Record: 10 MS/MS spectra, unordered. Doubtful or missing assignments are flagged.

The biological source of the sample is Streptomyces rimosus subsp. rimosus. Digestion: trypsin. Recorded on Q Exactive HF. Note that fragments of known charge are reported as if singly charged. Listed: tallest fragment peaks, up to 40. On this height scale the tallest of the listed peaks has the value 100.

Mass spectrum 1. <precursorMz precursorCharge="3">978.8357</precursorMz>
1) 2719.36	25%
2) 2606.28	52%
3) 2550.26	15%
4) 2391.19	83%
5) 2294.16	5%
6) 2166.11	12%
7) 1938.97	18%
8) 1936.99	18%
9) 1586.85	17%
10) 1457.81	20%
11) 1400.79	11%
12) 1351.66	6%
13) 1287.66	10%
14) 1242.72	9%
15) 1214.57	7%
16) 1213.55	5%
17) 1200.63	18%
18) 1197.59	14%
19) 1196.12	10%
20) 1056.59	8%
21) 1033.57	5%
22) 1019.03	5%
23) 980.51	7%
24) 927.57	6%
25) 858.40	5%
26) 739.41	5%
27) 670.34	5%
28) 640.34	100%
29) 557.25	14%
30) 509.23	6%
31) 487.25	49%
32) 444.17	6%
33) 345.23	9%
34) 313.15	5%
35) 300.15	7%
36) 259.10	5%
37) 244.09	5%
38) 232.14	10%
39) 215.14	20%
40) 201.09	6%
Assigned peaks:
345.23 y3
1033.57 y9
1936.99 y17
2294.16 y20
2391.19 y21
2606.28 y24
2719.36 y25
215.14 b2
1351.66 y25-NH3 2+
313.15 int GGTP
Possible peptides:
- TLLGGTPEEVPERFEASSPLTYVDAVR isolated at M+1 (strong)
Matched intensity: 36% | Backbone bonds with an ion: 7 of 26 | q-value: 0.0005

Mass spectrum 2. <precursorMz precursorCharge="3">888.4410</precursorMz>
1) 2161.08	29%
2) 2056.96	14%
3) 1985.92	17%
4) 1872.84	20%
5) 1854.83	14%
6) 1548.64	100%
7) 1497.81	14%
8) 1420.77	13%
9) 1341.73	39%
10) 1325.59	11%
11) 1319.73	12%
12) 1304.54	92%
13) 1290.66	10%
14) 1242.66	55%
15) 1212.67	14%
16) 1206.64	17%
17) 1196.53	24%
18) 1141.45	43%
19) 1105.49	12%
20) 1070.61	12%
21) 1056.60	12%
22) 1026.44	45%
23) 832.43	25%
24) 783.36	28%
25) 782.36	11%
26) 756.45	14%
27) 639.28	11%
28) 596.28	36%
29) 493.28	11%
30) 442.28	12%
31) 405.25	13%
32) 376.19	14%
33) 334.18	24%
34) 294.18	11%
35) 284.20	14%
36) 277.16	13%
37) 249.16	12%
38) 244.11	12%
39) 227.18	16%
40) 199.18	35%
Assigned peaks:
294.18 y2
493.28 y5
1206.64 y12
1319.73 y13
1420.77 y14
639.28 b6
1105.49 b10
1872.84 b17
1985.92 b18
2056.96 b19
277.16 y2-NH3
1325.59 b12-H2O
1854.83 b17-H2O
Possible peptides:
- TDGDLHIDTHHTIEDTALALGAAFK isolated at M+1 (strong)
Matched intensity: 19% | Backbone bonds with an ion: 10 of 24 | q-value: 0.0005

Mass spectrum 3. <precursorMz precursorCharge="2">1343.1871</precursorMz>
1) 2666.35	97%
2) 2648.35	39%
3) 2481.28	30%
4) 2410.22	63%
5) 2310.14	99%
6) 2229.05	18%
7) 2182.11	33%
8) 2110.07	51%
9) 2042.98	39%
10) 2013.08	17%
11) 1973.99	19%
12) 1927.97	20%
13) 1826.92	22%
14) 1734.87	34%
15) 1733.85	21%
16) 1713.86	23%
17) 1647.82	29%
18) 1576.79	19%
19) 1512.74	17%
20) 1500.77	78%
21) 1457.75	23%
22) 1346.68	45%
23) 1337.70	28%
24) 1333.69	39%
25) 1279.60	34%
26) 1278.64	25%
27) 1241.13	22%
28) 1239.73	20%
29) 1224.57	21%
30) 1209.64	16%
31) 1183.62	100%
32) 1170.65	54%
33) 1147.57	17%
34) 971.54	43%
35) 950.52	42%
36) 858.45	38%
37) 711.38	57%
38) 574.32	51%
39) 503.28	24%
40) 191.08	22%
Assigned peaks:
503.28 y5
574.32 y6
711.38 y7
858.45 y8
971.54 y9
1183.62 y11
1346.68 y12
1733.85 y16
950.52 b8
1209.64 b11
1337.70 b12
1500.77 b13
2110.07 b18
2310.14 b20
1333.69 precursor-NH3 2+
Possible peptides:
- KLTIWGNHSATQYPDIFHAEVAGK isolated at M+2 (moderate)
- KLTIWGNHSATQ[Deamidated]YPDIFHAEVAGK isolated at M+1 (very weak)
The extra dalton could be deamidation or an isotope peak.

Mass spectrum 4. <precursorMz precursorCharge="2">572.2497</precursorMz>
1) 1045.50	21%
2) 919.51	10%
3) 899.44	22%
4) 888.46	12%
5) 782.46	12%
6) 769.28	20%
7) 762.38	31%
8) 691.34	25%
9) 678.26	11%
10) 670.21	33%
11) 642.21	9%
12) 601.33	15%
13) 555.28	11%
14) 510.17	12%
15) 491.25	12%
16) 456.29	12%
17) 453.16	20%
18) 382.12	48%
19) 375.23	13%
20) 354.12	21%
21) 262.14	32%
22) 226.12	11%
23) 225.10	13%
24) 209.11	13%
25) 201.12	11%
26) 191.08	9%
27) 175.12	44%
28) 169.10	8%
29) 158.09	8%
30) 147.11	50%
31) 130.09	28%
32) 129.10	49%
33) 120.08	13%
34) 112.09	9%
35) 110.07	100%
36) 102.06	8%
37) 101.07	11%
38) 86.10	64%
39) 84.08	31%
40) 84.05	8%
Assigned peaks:
147.11 y1
262.14 y2
375.23 y3
691.34 y6
762.38 y7
899.44 y8
382.12 b3
453.16 b4
510.17 b5
670.21 b6
769.28 b7
129.10 y1-H2O
130.09 y1-NH3
354.12 a3
642.21 a6
209.11 int HA
84.08 imm(K-NH3)
86.10 imm(L/I)
110.07 imm(H)
Possible peptides:
- C[Pyro-carbamidomethyl]THAGC[Carbamidomethyl]VLDK (moderate)

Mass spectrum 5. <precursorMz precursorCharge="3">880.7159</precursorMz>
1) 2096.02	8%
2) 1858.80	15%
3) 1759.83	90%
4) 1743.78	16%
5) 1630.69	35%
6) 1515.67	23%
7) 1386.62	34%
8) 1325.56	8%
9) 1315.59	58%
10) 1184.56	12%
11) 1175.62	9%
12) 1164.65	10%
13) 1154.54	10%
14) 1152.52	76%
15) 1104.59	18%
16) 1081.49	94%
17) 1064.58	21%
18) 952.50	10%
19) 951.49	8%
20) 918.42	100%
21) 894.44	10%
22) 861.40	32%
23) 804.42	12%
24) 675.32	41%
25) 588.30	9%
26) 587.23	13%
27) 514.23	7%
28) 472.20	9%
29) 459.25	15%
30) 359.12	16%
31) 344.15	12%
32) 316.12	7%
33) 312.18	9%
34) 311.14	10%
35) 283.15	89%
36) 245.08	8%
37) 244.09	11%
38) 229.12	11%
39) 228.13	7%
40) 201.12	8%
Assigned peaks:
312.18 y2
459.25 y3
675.32 y5
861.40 y6
918.42 y7
1081.49 y8
1152.52 y9
1315.59 y10
1386.62 y11
1515.67 y12
1630.69 y13
1743.78 y14
1858.80 y15
311.14 b2
1325.56 b12
283.15 a2
201.12 int DL-CO
229.12 int DL
244.09 int N[Deamidated]GA
245.08 int DE
316.12 int DEA
344.15 int DLD
359.12 int N[Deamidated]GAD
Possible peptides:
- YFN[Deamidated]GADLDLDEAYAYGWSEFHR (strong)
Mass error: +0.7 ppm | Matched intensity: 74% | Backbone bonds with an ion: 14 of 21 | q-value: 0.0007

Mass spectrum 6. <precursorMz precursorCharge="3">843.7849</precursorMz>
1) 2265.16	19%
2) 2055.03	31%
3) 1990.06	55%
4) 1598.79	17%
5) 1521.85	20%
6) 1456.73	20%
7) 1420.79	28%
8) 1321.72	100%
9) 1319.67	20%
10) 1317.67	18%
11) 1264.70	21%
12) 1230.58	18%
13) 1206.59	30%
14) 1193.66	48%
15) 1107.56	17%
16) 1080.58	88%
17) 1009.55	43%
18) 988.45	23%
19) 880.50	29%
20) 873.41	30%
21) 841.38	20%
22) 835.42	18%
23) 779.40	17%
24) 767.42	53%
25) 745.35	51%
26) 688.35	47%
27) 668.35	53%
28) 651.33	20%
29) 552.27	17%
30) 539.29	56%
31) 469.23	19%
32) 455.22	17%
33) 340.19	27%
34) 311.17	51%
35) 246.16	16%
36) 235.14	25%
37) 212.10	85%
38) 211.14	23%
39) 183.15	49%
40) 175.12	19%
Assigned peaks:
175.12 y1
668.35 y6
767.42 y7
880.50 y8
1009.55 y9
1080.58 y10
1193.66 y11
1264.70 y12
1321.72 y13
1420.79 y14
1521.85 y15
1990.06 b19
1317.67 b13-H2O
183.15 int PI-CO
211.14 int PI
212.10 int PN
311.17 int PNV
340.19 int PIE
469.23 int PIEE
Possible peptides:
- LDPNVPIEETVGAIAELVEAGHVR isolated at M+1 (very strong)
Matched intensity: 61% | Backbone bonds with an ion: 12 of 23 | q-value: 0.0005

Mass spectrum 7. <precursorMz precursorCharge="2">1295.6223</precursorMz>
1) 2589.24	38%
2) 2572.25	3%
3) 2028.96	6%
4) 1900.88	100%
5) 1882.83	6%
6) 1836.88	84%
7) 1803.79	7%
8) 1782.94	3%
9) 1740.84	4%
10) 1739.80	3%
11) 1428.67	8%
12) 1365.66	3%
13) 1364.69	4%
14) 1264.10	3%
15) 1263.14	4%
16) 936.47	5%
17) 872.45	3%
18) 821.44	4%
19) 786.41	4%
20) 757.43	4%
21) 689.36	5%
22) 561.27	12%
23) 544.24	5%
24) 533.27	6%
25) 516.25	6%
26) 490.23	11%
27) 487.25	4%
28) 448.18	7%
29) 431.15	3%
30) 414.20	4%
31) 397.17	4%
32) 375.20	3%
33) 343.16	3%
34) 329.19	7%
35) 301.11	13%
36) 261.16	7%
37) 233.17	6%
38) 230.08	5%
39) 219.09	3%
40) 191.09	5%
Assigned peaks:
329.19 y3
821.44 y7
936.47 y8
1428.67 y12
1803.79 y15
1900.88 y16
2028.96 y17
261.16 b2
375.20 b3
490.23 b4
561.27 b5
689.36 b6
786.41 b7
757.43 y7-CH4SO
1364.69 y12-CH4SO
1836.88 y16-CH4SO
544.24 b5-NH3
233.17 a2
533.27 a5
2589.24 precursor
230.08 int ND
301.11 int NDA
343.16 int LND
414.20 int LNDA
Possible peptides:
- FLNDAKPPYDLTYDDVFM[Oxidation]VPGR isolated at M+1 (strong)
Matched intensity: 84% | Backbone bonds with an ion: 10 of 21 | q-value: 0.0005

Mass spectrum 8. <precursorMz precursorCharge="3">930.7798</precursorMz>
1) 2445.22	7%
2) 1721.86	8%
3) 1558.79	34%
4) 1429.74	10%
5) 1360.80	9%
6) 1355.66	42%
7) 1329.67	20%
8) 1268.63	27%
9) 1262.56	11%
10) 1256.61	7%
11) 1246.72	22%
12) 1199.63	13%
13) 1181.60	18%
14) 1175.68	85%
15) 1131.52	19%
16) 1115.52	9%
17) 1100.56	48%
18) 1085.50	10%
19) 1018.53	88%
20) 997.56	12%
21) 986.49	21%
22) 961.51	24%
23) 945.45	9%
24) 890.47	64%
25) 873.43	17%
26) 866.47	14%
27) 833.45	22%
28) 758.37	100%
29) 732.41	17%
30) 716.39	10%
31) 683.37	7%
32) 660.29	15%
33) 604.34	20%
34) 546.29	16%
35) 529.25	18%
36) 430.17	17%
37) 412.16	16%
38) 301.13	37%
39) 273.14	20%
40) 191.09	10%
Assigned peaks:
604.34 y6
732.41 y7
833.45 y8
890.47 y9
961.51 y10
1018.53 y11
1181.60 y12
1268.63 y13
1355.66 y14
683.37 b7
945.45 b9
1131.52 b10
1262.56 b11
Possible peptides:
- ALSNPVTM[Oxidation]DWMAVSSYGAGTQSSGVVR isolated at M+3 (strong)
- ALSNPVTMDWM[Oxidation]AVSSYGAGTQSSGVVR isolated at M+3 (very weak)
Too few site-determining ions to place the modification firmly.
Matched intensity: 38% | Backbone bonds with an ion: 13 of 26 | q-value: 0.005

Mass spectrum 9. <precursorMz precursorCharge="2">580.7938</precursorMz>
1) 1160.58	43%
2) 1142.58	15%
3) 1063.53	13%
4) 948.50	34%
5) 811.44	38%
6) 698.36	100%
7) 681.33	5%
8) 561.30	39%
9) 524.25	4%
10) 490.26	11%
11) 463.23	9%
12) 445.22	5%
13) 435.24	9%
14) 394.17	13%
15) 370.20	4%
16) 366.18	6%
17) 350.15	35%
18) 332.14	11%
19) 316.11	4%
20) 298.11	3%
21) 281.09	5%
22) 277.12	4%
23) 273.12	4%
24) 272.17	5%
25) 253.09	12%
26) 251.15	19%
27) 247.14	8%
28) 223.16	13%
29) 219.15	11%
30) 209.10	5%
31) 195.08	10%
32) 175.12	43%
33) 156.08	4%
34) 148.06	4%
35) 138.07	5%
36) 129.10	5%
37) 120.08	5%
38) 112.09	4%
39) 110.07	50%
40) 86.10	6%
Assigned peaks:
175.12 y1
272.17 y2
435.24 y3
524.25 b5-NH3
1160.58 precursor
112.09 imm(R-NH3)
Possible peptides:
- ETRPGQGYPR (very weak)

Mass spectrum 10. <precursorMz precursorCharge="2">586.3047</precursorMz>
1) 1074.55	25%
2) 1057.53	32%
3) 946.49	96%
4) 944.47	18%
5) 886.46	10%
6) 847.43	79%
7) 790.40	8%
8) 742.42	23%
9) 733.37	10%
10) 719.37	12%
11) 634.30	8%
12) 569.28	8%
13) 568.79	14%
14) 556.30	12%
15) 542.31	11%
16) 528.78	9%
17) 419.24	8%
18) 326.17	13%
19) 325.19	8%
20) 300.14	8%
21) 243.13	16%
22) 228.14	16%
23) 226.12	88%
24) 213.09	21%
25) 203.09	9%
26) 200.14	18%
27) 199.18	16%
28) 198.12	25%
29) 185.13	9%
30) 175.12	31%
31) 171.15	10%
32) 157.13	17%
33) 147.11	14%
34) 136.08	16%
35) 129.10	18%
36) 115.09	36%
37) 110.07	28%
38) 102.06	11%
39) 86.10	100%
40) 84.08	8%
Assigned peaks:
175.12 y1
419.24 y3
556.30 y4
719.37 y5
790.40 y6
847.43 y7
946.49 y8
1074.55 y9
226.12 b2
325.19 b3
1057.53 y9-NH3
198.12 a2
200.14 int QV-CO
228.14 int QV
86.10 imm(L/I)
110.07 imm(H)
136.08 imm(Y)
Possible peptides:
- PQVGAYHLMR (very strong)
Mass error: -1.7 ppm | Matched intensity: 66% | Backbone bonds with an ion: 8 of 9 | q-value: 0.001 | Termini: one end was not made by the enzyme